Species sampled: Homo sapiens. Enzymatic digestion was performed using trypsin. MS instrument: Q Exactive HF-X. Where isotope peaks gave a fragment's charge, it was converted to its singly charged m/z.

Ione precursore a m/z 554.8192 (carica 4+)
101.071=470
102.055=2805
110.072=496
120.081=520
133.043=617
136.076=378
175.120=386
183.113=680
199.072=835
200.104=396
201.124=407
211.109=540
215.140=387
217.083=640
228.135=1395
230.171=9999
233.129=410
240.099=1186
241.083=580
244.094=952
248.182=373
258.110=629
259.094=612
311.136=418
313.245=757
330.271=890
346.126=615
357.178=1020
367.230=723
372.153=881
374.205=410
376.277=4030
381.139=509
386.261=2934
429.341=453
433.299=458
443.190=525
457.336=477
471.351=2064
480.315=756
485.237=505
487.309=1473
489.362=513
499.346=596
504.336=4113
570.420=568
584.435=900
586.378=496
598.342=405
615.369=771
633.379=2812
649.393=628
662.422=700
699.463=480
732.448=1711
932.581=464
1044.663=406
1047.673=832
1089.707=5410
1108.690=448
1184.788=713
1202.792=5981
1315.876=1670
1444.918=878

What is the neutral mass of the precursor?
It comes to 2215.248 Da, via (m/z − 1.00728) × 4.

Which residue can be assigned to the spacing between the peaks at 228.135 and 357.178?
Subtraction gives 129.043, which matches the residue mass of glutamate (E) (129.043).

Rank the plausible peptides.
1. LNEQASEEILK(+229.16)VEQK(+229.16) [high]

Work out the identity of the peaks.
immonium Q 101.071, immonium E 102.055, internal SE-H2O 199.072, internal QA 200.104, b2-NH3 211.109, internal SE 217.083, b2 228.135, whole tag 230.171, internal EQ-H2O 240.099, internal EE-H2O 241.083, internal NE 244.094, internal EQ 258.110, internal EE 259.094, internal SEE 346.126, b3 357.178, internal NEQ 372.153, y1 376.277, internal K(+229.16)V-CO 429.341, internal NEQA 443.190, internal K(+229.16)V 457.336, internal LK(+229.16) 471.351, b4 485.237, y2-NH3 487.309, y2 504.336, internal LK(+229.16)V 570.420, internal ILK(+229.16) 584.435, internal K(+229.16)VE 586.378, y3-H2O 615.369, y3 633.379, internal LK(+229.16)VE 699.463, y4 732.448, y5 1089.707, y6-H2O 1184.788, y6 1202.792, y7 1315.876, y8 1444.918

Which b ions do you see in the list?
b2, b3 and b4.